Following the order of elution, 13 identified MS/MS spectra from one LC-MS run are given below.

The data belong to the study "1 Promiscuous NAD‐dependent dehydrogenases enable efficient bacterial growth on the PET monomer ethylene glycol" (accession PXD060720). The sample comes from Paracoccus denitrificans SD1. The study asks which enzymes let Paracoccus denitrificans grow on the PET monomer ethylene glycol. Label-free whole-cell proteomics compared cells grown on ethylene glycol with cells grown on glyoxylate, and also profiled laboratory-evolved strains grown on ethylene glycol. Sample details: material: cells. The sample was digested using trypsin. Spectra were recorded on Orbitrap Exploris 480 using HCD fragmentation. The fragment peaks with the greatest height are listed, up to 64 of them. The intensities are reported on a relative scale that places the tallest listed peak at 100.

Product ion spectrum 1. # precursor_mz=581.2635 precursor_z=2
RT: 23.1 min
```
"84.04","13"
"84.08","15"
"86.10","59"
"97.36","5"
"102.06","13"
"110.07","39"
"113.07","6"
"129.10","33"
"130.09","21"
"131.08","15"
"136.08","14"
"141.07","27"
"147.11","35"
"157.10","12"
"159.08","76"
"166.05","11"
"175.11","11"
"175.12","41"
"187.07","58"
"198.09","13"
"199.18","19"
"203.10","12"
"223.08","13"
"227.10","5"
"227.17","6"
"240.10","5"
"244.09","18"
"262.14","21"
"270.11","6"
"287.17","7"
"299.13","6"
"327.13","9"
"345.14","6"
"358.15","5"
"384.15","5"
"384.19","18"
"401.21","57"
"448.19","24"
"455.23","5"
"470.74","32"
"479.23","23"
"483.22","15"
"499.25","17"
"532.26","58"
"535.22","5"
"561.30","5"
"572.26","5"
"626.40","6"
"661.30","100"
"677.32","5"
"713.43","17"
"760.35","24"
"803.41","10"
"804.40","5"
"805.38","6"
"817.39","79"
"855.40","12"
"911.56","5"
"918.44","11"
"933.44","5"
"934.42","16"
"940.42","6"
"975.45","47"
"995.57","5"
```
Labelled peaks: Imm-E-H2O 84.04, Imm-E 102.06, int(GV-CO) 129.10, int(GV) 157.10, a2+ 159.08, y1+ 175.12, b2+ 187.07, int(PE) 227.10, b3+ 244.09, b4-H2O+ 327.13, b4+ 345.14, y3-NH3+ 384.19, y3+ 401.21, y9-H2O++ 479.23, b6-H2O+ 483.22, y4+ 532.26, parent-H2O++ 572.26, y5+ 661.30, y7+ 817.39, y8+ 918.44, y9+ 975.45
Top hit: GEGTGVEMPER - 0.99
Mods: none
Chemical formula: C46H76N14O19S
Precursor error: -0.6 ppm
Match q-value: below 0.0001

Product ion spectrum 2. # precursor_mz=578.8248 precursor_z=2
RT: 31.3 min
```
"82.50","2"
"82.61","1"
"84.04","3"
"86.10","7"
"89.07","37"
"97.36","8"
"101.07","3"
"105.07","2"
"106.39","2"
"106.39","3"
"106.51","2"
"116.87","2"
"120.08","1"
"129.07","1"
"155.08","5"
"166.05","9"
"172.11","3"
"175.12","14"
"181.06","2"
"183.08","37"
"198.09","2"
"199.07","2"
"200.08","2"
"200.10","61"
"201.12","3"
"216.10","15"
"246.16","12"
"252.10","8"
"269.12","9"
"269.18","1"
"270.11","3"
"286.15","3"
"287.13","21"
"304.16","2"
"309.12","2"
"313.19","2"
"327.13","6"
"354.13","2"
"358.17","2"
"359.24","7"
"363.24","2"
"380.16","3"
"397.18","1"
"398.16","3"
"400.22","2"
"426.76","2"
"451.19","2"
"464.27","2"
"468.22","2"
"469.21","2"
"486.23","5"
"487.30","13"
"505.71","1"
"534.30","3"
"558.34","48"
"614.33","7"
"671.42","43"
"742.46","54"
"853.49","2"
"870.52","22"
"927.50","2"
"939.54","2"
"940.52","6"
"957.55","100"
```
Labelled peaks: Imm-Q-NH3 84.04, Imm-L/I 86.10, Imm-Q 101.07, a2+ 172.11, y1+ 175.12, b2-NH3+ 183.08, int(QS-H2O) 198.09, b2+ 200.10, int(QS) 216.10, y2+ 246.16, b3-H2O+ 269.12, b3-NH3+ 270.11, b3+ 287.13, int(QAI) 313.19, y3+ 359.24, b4-H2O+ 397.18, b4-NH3+ 398.16, int(SQAI) 400.22, b5-H2O+ 468.22, b5-NH3+ 469.21, b5+ 486.23, y4+ 487.30, y10-H2O++ 534.30, y5+ 558.34, y6+ 671.42, y7+ 742.46, y8-NH3+ 853.49, y8+ 870.52, y9-H2O+ 939.54, y9-NH3+ 940.52, y9+ 957.55
Top hit: AQSQAIAQLAR - 0.99
Mods: none
Chemical formula: C48H85N17O16
Precursor error: -0.8 ppm
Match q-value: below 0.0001

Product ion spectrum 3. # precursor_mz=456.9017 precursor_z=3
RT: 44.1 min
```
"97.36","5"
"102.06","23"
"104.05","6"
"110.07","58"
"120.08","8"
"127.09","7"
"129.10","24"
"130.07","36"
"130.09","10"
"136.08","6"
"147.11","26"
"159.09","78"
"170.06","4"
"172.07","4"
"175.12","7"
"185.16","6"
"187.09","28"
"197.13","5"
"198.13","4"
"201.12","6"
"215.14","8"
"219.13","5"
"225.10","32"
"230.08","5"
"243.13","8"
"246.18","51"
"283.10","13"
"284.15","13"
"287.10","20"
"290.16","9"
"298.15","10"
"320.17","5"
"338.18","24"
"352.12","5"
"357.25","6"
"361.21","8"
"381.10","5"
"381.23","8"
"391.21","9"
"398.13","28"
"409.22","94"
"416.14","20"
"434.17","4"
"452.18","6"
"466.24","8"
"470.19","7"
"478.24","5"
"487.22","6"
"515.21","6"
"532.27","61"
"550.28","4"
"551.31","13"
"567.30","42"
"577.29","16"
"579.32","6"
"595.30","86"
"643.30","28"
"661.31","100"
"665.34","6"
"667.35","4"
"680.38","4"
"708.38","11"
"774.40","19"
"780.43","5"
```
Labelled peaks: Imm-E 102.06, Imm-H 110.07, y1-H2O+ 129.10, y1-NH3+ 130.09, y1+ 147.11, Imm-W 159.09, int(GN) 172.07, int(SL) 201.12, int(IE-CO) 215.14, b2+ 225.10, int(ND) 230.08, int(IE) 243.13, y2+ 246.18, int(GND) 287.10, b5++ 298.15, b3-H2O+ 320.17, b3+ 338.18, y3+ 361.21, a4+ 381.23, b4-H2O+ 391.21, b4+ 409.22, int(EGND) 416.14, y5+ 532.27, a5+ 567.30, b5-H2O+ 577.29, b5+ 595.30, y6-H2O+ 643.30, y6+ 661.31, a6+ 680.38, b6+ 708.38, y7+ 774.40
Top hit: HSLAWIEGNDVK - 0.99
Mods: none
Chemical formula: C61H93N17O19
Precursor error: -0.1 ppm
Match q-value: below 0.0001

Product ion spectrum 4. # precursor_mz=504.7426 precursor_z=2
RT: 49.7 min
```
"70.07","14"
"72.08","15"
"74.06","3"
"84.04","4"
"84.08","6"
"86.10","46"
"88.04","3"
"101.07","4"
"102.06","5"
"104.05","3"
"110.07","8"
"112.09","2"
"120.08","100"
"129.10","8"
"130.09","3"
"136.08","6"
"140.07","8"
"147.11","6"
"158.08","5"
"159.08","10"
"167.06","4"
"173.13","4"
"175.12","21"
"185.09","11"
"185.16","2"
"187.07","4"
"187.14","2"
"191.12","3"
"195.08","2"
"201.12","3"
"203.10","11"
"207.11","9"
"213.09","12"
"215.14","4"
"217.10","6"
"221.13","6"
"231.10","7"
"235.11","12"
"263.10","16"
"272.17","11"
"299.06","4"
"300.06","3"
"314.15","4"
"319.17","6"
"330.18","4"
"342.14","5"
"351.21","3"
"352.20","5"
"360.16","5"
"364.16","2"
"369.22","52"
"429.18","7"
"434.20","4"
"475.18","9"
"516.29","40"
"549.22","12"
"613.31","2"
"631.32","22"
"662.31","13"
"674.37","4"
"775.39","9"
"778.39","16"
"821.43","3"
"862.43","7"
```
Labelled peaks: Imm-P 70.07, Imm-T 74.06, Imm-E-H2O 84.04, Imm-D 88.04, a1+ 102.06, Imm-R-NH3 112.09, Imm-F 120.08, y1+ 175.12, a2+ 203.10, b2-H2O+ 213.09, b2+ 231.10, int(FD-CO) 235.11, int(FD) 263.10, y2+ 272.17, y3-H2O+ 351.21, y3-NH3+ 352.20, b3-H2O+ 360.16, y3+ 369.22, b4-H2O+ 475.18, y4+ 516.29, y5-H2O+ 613.31, y5+ 631.32, y6+ 778.39
Top hit: ETFDFPPR - 0.99
Mods: none
Chemical formula: C47H65N11O14
Precursor error: -0.6 ppm
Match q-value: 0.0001

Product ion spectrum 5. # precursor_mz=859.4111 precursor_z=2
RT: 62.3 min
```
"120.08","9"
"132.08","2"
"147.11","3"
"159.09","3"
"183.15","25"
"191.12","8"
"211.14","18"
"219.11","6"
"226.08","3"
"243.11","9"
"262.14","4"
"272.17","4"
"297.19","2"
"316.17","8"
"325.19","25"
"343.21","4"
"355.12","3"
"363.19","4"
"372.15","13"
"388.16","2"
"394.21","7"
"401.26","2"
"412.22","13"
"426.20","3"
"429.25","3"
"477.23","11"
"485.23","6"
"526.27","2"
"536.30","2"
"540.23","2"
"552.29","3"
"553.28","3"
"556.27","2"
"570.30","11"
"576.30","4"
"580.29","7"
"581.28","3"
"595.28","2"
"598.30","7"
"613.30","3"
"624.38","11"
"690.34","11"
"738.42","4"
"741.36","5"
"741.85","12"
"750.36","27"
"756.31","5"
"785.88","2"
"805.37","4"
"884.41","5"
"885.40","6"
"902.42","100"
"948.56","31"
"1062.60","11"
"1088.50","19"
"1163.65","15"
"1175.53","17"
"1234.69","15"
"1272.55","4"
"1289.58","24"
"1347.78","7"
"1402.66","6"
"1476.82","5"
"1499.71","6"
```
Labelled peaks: Imm-F 120.08, y1+ 147.11, Imm-W 159.09, int(PL-CO) 183.15, a2+ 191.12, int(PL) 211.14, b2+ 219.11, y2+ 262.14, b3+ 316.17, int(PLN) 325.19, y3+ 363.19, int(NSW) 388.16, a4+ 401.26, int(PLNS) 412.22, int(PDNV) 426.20, b4+ 429.25, y4+ 477.23, b5-NH3+ 526.27, y5+ 576.30, int(PLNSW) 598.30, b6-NH3+ 613.30, y6+ 690.34, y13-H2O++ 741.36, y13-NH3++ 741.85, y13++ 750.36, y14++ 785.88, y7+ 805.37, y8-H2O+ 884.41, y8-NH3+ 885.40, y8+ 902.42, y9+ 1088.50, y10+ 1175.53, y11-NH3+ 1272.55, y11+ 1289.58, y12+ 1402.66, y13+ 1499.71
Top hit: FAPLNSWPDNVNTDK - 0.99
Mods: none
Chemical formula: C77H112N20O25
Precursor error: -1.8 ppm
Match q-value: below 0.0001
Likely also present: NQELATNPLNPLAAPR (2+, m/z 859.96): b2+ 243.11, y2+ 272.17, y3+ 343.21, b3+ 372.15, b4+ 485.23, b5+ 556.27, y6+ 624.38, y7+ 738.42, y9+ 948.56, y10+ 1062.60, y11+ 1163.65, y12+ 1234.69, y13+ 1347.78, y14+ 1476.82

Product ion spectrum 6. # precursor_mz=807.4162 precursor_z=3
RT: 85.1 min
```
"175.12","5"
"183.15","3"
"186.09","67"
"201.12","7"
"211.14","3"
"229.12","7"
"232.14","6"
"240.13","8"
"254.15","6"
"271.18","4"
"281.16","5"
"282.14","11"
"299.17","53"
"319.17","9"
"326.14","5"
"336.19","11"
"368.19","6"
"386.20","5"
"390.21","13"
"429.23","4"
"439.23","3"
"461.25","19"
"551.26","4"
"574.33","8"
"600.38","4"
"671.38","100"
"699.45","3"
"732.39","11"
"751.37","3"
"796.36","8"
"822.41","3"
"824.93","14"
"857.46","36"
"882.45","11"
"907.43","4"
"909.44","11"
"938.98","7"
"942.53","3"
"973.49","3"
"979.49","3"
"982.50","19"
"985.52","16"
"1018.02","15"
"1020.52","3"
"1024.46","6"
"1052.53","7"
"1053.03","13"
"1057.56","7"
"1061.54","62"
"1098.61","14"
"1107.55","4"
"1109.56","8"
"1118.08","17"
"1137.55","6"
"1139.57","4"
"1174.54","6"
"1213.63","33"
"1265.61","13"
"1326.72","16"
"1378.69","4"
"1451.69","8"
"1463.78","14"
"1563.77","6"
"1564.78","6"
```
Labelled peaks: y1+ 175.12, int(PI-CO) 183.15, b2+ 186.09, int(IS) 201.12, int(PI) 211.14, int(LD) 229.12, y2+ 232.14, a3+ 271.18, b3-H2O+ 281.16, b3-NH3+ 282.14, b3+ 299.17, y3+ 319.17, y7++ 336.19, b4-H2O+ 368.19, b4+ 386.20, y4+ 390.21, y8++ 429.23, b5-H2O+ 439.23, y5+ 461.25, y6+ 574.33, y7+ 671.38, y13++ 732.39, y15++ 824.93, y8+ 857.46, y16++ 882.45, y17++ 938.98, y18-H2O++ 973.49, y18++ 982.50, y9+ 985.52, y19++ 1018.02, y20-H2O++ 1052.53, y20-NH3++ 1053.03, y20++ 1061.54, y10+ 1098.61, y21-NH3++ 1109.56, y21++ 1118.08, y11+ 1213.63, y12+ 1326.72, y13+ 1463.78, b15+ 1563.77, b15+ isotope 1564.78
Top hit: NAISASLDGQHIDLQWPIAASGR - 0.99
Mods: none
Chemical formula: C105H166N32O34
Precursor error: +1.0 ppm
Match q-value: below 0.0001

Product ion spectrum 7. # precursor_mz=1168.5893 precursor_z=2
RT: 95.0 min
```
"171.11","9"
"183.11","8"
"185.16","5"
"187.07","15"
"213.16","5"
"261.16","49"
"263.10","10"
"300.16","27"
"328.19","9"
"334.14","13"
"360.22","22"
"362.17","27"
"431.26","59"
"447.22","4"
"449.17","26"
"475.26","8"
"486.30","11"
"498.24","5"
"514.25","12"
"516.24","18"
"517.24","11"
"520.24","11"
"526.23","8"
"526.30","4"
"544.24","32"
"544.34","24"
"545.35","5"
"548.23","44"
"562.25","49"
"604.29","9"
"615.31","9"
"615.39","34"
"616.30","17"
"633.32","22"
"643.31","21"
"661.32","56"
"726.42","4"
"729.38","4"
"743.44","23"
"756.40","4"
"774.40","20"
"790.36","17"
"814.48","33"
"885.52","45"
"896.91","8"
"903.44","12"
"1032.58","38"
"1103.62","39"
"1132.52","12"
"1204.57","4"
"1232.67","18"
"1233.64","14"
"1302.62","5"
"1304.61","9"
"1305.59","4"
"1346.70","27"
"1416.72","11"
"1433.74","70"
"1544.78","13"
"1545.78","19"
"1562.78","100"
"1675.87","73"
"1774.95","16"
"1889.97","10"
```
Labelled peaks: b2+ 171.11, int(VI-CO) 185.16, int(GE) 187.07, int(VI) 213.16, y2+ 261.16, int(FD) 263.10, b3+ 300.16, int(DVI) 328.19, int(GEF) 334.14, y3+ 360.22, int(FDV) 362.17, y4+ 431.26, b4+ 447.22, int(GEFD) 449.17, int(FDVI) 475.26, b5-H2O+ 544.24, b5+ 562.25, a6+ 633.32, b6-H2O+ 643.31, b6+ 661.32, y7-NH3+ 726.42, y7+ 743.44, b7-H2O+ 756.40, b7+ 774.40, y8+ 814.48, y9+ 885.52, b8+ 903.44, y10+ 1032.58, y11+ 1103.62, y12+ 1232.67, b12+ 1304.61, y13+ 1346.70, y14-NH3+ 1416.72, y14+ 1433.74, y15-H2O+ 1544.78, y15-H2O+ isotope 1545.78, y15+ 1562.78, y16+ 1675.87, y17+ 1774.95, y18+ 1889.97
Top hit: IGEFDVIESNEAFAAQALAVNK - 0.99
Mods: none
Chemical formula: C104H162N26O35
Precursor error: -2.4 ppm
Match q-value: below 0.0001

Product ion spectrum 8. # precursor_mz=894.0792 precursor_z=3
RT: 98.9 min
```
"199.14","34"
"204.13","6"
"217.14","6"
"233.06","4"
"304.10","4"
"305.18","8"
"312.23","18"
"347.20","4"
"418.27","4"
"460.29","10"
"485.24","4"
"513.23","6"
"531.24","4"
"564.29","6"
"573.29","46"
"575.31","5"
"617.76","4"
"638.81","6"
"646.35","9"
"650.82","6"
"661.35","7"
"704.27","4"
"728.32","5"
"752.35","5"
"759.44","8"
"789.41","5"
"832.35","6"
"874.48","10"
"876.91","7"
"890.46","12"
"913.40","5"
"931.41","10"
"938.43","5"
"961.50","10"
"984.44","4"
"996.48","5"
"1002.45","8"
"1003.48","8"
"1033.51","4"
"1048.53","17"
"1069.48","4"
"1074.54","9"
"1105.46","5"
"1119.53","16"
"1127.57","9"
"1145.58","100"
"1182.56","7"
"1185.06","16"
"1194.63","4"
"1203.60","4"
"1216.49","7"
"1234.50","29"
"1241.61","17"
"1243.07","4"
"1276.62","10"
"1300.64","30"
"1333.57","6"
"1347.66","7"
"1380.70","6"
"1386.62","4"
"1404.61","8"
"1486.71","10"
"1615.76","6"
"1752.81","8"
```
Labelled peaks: y2+ 204.13, int(CE) 233.06, int(ACE) 304.10, y3+ 305.18, y4+ 418.27, int(QNEL) 485.24, b6-H2O+ 513.23, b6+ 531.24, y11-H2O++ 564.29, y11++ 573.29, y12++ 638.81, y6+ 661.35, y7+ 789.41, b8+ 832.35, y8+ 890.46, b9-H2O+ 913.40, b9+ 931.41, y9+ 961.50, b10-H2O+ 984.44, b10+ 1002.45, y10+ 1048.53, b11+ 1105.46, y11-H2O+ 1127.57, y11+ 1145.58, b12-H2O+ 1216.49, b12+ 1234.50, y12+ 1276.62, b13+ 1333.57, y13+ 1347.66, b14+ 1404.61
Top hit: SGEGSIWDVACEVAMPSATQNELTGK - 0.90
Likely also present: VVLMGDTLVHEWPEAEDLADIATR (3+, m/z 894.11): b2+ 199.14, b3+ 312.23, y3+ 347.20, y4+ 460.29, y5+ 575.31, y6+ 646.35, y7+ 759.44, y10+ 1074.54, b11+ 1194.63, y12+ 1300.64, b12+ 1380.70, y13+ 1486.71, y14+ 1615.76, y15+ 1752.81

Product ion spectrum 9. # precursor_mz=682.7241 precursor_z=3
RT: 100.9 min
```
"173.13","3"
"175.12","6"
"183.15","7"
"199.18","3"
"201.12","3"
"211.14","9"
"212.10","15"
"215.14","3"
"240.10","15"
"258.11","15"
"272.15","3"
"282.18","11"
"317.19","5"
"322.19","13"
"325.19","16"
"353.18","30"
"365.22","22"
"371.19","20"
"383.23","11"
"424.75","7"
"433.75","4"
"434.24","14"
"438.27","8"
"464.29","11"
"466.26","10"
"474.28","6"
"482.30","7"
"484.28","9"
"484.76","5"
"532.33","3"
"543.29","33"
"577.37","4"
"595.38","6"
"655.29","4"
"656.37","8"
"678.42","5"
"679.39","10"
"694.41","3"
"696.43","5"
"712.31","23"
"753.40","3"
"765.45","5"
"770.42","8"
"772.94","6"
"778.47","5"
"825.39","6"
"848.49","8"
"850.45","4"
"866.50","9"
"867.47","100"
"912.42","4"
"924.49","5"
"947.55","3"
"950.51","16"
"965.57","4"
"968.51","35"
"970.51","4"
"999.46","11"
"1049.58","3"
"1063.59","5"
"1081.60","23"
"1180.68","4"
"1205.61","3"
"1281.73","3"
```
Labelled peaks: int(TV-CO) 173.13, y1+ 175.12, int(IP-CO) 183.15, int(TV) 201.12, int(IP) 211.14, int(PN) 212.10, int(LT) 215.14, b2-H2O+ 240.10, b2+ 258.11, y5++ 272.15, int(PLA) 282.18, y3+ 317.19, int(PNL) 325.19, b3-H2O+ 353.18, b3+ 371.19, int(PLAT) 383.23, y8++ 434.24, b4-H2O+ 466.26, int(PLATV) 482.30, b4+ 484.28, y9++ 484.76, y5+ 543.29, int(PLATVL) 595.38, y6+ 656.37, b6+ 694.41, b7+ 765.45, y7+ 770.42, y15-H2O++ 772.94, b8-H2O+ 848.49, y8-NH3+ 850.45, b8+ 866.50, y8+ 867.47, b9-H2O+ 947.55, y9-H2O+ 950.51, b9+ 965.57, y9+ 968.51, y10-H2O+ 1063.59, y10+ 1081.60, y11+ 1180.68
Top hit: EQLIPLATVLTPNLPEAAR - 0.99
Mods: none
Chemical formula: C92H156N24O28
Precursor error: -0.8 ppm
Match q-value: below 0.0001
Likely also present: HPALLFVDGVSSIGSMDFR (3+, m/z 683.34): y2+ 322.19, b5+ 532.33, y5+ 655.29, b6+ 679.39, y6+ 712.31, b7+ 778.47, y9+ 999.46, b10+ 1049.58

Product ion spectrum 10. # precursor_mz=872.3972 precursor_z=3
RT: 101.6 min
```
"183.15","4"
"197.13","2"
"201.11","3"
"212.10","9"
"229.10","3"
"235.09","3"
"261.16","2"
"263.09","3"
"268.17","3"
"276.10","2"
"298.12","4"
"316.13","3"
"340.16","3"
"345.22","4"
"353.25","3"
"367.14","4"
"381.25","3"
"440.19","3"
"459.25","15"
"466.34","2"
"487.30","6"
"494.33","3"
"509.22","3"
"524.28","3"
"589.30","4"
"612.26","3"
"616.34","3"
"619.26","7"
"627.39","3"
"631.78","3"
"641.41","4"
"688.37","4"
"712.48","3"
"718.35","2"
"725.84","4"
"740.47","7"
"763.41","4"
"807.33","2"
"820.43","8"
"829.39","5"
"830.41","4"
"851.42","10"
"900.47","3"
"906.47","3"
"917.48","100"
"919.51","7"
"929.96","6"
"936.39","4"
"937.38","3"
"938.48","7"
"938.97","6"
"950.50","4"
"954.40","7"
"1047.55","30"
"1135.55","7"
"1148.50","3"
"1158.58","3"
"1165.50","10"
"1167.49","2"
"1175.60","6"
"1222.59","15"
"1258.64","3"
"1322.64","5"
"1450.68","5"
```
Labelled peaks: int(PM-CO) 201.11, int(PN) 212.10, int(PM) 229.10, a2+ 235.09, b2+ 263.09, int(PMS-H2O) 298.12, int(PMS) 316.13, int(PNPM) 440.19, y8++ 459.25, y4+ 487.30, y5+ 616.34, b5+ 619.26, y13++ 725.84, y6+ 763.41, b7+ 807.33, y7+ 820.43, y8+ 917.48, b8-H2O+ 936.39, b8-NH3+ 937.38, b8+ 954.40, y10+ 1135.55, b10+ 1165.50, y11+ 1222.59, y13+ 1450.68
Top hit: MMENLSTFPNPMSSMPGFEALQR - 0.99
Mods: none
Chemical formula: C112H175N29O35S4
Precursor error: +0.4 ppm
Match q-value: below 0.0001
Likely also present: LGPILFVPGANTLM(ox)QPVYVEDVAR (3+, m/z 872.47): b3+ 268.17, y3+ 345.22, b4+ 381.25, b5+ 494.33, y5+ 589.30, b6+ 641.41, b7+ 740.47, y7+ 851.42, y8+ 950.50, y9+ 1047.55, y10+ 1175.60, y11+ 1322.64

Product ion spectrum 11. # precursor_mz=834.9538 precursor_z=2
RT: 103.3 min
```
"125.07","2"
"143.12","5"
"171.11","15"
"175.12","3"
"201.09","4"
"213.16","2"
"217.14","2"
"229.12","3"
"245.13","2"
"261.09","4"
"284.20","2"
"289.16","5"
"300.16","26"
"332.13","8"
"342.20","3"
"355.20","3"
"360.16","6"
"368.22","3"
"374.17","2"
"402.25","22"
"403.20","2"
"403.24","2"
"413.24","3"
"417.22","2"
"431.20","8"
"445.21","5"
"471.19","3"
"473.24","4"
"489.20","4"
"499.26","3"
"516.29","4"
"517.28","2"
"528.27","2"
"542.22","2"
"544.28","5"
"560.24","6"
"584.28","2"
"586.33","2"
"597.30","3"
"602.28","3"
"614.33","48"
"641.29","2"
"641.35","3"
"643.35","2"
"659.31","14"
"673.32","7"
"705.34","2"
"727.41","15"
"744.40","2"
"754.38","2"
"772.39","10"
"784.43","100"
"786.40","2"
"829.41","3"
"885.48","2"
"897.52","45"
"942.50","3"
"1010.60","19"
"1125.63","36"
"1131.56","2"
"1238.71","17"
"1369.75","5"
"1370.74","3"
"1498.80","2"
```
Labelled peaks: a2+ 143.12, b2+ 171.11, y1+ 175.12, int(AE) 201.09, int(ML-CO) 217.14, int(LD) 229.12, int(ML) 245.13, int(EM) 261.09, int(LIG) 284.20, y3+ 289.16, b3+ 300.16, int(AEM) 332.13, int(LDL) 342.20, int(MLD) 360.16, int(EML) 374.17, y4+ 402.25, a4+ 403.20, b4+ 431.20, int(MLDL) 473.24, int(EMLD) 489.20, y5-H2O+ 499.26, a5+ 516.29, y5+ 517.28, b5+ 544.28, y6-NH3+ 597.30, y6+ 614.33, b6-H2O+ 641.29, b6+ 659.31, y7+ 727.41, a7+ 744.40, b7-H2O+ 754.38, b7+ 772.39, y8+ 784.43, b8+ 885.48, y9+ 897.52, b9+ 942.50, y10+ 1010.60, y11+ 1125.63, y12+ 1238.71, y13+ 1369.75, y14+ 1498.80
Top hit: VAEMLDLIGLPDLGGR - 0.99
Mods: none
Chemical formula: C73H125N19O23S
Precursor error: +0.8 ppm
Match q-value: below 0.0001

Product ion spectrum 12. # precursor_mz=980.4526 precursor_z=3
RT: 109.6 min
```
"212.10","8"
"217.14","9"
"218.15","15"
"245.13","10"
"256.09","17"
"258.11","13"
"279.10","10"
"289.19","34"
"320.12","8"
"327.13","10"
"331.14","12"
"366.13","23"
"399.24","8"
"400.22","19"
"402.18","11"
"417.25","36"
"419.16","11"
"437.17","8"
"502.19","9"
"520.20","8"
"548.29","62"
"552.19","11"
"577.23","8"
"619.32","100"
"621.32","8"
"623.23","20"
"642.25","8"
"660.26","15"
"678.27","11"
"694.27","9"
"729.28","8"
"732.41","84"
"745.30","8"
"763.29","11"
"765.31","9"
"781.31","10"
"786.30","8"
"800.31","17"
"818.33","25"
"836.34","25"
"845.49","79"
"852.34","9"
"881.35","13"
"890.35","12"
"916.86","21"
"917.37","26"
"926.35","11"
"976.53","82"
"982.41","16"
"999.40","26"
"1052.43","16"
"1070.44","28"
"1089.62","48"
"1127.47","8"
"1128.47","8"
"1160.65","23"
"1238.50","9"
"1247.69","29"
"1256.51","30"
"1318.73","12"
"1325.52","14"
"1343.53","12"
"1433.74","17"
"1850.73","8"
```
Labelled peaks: int(LM-CO) 217.14, y2+ 218.15, int(LM) 245.13, b3+ 258.11, int(YD) 279.10, y3+ 289.19, int(GFD) 320.12, int(AMQ) 331.14, int(SYD) 366.13, y4-H2O+ 399.24, y4-NH3+ 400.22, int(AMQA) 402.18, y4+ 417.25, int(GESY) 437.17, b5-H2O+ 502.19, b5+ 520.20, y5+ 548.29, b6+ 577.23, y6+ 619.32, b7-H2O+ 660.26, b7+ 678.27, y7+ 732.41, b8+ 765.31, b9-H2O+ 818.33, b9+ 836.34, y8+ 845.49, y9+ 976.53, b10+ 999.40, b11-H2O+ 1052.43, b11+ 1070.44, y10+ 1089.62, b12+ 1127.47, b12+ isotope 1128.47, y11+ 1160.65, b13-H2O+ 1238.50, y12+ 1247.69, b13+ 1256.51, y13+ 1318.73, b14-H2O+ 1325.52, b14+ 1343.53, y14+ 1433.74, b19+ 1850.73
Top hit: EAGFDGTSAYAGESYDASALMLLAMQAAK - 0.99
Mods: none
Chemical formula: C127H195N31O45S2
Precursor error: -0.2 ppm
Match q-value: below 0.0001

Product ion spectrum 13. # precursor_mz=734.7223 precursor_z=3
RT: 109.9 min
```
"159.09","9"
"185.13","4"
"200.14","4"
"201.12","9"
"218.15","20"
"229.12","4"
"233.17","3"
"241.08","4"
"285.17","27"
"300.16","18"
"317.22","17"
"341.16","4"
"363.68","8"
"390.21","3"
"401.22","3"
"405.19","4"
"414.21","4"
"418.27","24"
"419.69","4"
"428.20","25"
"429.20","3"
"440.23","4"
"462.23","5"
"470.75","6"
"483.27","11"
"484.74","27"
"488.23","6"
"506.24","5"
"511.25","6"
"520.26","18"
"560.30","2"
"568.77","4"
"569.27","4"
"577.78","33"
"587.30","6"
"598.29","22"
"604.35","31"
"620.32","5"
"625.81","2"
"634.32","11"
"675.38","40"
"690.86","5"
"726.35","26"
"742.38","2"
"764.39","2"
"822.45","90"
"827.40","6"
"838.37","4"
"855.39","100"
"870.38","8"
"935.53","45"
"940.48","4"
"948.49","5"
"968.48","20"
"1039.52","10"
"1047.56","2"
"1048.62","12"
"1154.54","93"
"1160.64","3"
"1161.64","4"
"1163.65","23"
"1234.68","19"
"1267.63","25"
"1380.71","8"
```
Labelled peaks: Imm-W 159.09, int(LA) 185.13, y2-H2O+ 200.14, y2-NH3+ 201.12, y2+ 218.15, int(DL) 229.12, b2+ 285.17, int(LAD) 300.16, y3+ 317.22, b6++ 363.68, int(FAW) 405.19, y4+ 418.27, b7-NH3++ 419.69, b7++ 428.20, int(ELAD) 429.20, b4+ 483.27, b8++ 484.74, int(FAWT) 506.24, b9-H2O++ 511.25, b9++ 520.26, b10-H2O++ 568.77, b10-H2O++ isotope 569.27, b10++ 577.78, b5+ 598.29, y5+ 604.35, b11-NH3++ 625.81, b11++ 634.32, y6+ 675.38, b12++ 690.86, b6+ 726.35, b13++ 764.39, y7+ 822.45, a7+ 827.40, b7-NH3+ 838.37, b7+ 855.39, y8+ 935.53, a8+ 940.48, b8+ 968.48, b9+ 1039.52, y9+ 1048.62, b10+ 1154.54, y10+ 1163.65, y11+ 1234.68, b11+ 1267.63, b12+ 1380.71
Top hit: RQPTDQELADLLFAWTVAK - 0.99
Mods: none
Chemical formula: C100H156N26O30
Precursor error: -1.4 ppm
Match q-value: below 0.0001